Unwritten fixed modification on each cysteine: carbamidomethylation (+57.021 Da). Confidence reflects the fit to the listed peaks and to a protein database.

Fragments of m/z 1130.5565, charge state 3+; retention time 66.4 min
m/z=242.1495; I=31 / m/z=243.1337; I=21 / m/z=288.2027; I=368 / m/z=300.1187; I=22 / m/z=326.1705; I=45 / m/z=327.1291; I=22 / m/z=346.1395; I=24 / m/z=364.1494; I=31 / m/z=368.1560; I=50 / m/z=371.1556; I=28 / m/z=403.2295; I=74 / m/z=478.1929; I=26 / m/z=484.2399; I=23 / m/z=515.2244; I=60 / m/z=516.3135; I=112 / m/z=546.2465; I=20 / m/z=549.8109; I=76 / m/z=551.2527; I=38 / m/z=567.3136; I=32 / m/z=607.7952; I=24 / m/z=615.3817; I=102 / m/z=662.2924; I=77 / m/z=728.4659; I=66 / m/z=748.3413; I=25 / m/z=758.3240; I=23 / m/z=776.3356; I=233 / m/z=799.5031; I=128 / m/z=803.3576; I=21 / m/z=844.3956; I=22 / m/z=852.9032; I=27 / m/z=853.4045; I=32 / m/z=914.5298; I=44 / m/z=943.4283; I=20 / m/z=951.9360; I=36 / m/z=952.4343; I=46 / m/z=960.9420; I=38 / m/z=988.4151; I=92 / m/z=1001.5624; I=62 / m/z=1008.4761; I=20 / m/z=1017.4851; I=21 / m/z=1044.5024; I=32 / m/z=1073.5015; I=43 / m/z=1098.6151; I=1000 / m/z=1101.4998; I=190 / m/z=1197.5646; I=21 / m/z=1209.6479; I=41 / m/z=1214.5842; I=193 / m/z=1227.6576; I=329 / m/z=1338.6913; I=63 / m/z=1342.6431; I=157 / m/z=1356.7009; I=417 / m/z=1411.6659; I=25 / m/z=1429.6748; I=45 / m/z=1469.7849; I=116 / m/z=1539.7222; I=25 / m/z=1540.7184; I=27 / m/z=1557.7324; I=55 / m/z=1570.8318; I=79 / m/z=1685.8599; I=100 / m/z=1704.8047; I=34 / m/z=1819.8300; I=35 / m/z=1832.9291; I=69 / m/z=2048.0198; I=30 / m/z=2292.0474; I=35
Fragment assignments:
242.15 → LQ internal
243.13 → LE internal
288.20 → y2+
300.12 → PSD internal
326.17 → PDL internal
327.13 → NPD internal
346.14 → FDT-H2O internal
364.15 → FDT internal
368.16 → b3+
371.16 → PSDA internal
403.23 → y3+
478.19 → SQFD internal
484.24 → PSDAL internal
515.22 → b4+
516.31 → y4+
546.25 → HFFN internal
549.81 → y10++
551.25 → b9++
567.31 → PDLLQ internal
607.80 → b10++
615.38 → y5+
662.29 → b5+
728.47 → y6+
748.34 → a6+
758.32 → b6-H2O+
776.34 → b6+
799.50 → y7+
844.40 → b14-NH3++
852.90 → b14++
853.40 → b14++ iso1
914.53 → y8+
951.94 → b16-H2O++
952.43 → b16-NH3++
960.94 → b16++
988.42 → b8+
1001.56 → y9+
1008.48 → b17-H2O++
1017.49 → b17++
1073.50 → b18-NH3++
1098.62 → y10+
1101.50 → b9+
1197.56 → b10-NH3+
1209.65 → y11-H2O+
1214.58 → b10+
1227.66 → y11+
1338.69 → y12-H2O+
1342.64 → b11+
1356.70 → y12+
1411.67 → b12-H2O+
1429.67 → b12+
1469.78 → y13+
1539.72 → b13-H2O+
1540.72 → b13-NH3+
1557.73 → b13+
1570.83 → y14+
1685.86 → y15+
1704.80 → b14+
1819.83 → b15+
1832.93 → y16+
2048.02 → y18+
2292.05 → b19+
Proposed sequence: TEHFFNPDLLQSQFDTLEEPSDALVLDIR, 0.99
Molecular formula: C152H229N37O51 | Precursor mass error: +0.4 ppm | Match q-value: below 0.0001 | From protein: Gluconokinase (gntK, Q0KCF1) | Position in protein: 130-158 | Protein's organism: Cupriavidus necator | Precursor neutral mass: 3388.648 Da | Order not fixed by the main ion series: T1-H3, P7-D8, I28-R29

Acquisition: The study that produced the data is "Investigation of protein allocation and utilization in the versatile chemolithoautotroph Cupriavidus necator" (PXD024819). The biological material was derived from Cupriavidus necator H16. Conditions of this sample: strain: H16 (DSM 428); genome: GCA_000009285.2; material: whole cells; setting: chemostat steady state; medium: minimal medium, ammonium limitation (fructose carbon source); dilution rate: 0.25 per hour. Protease: trypsin. Measured on Q Exactive HF (HCD).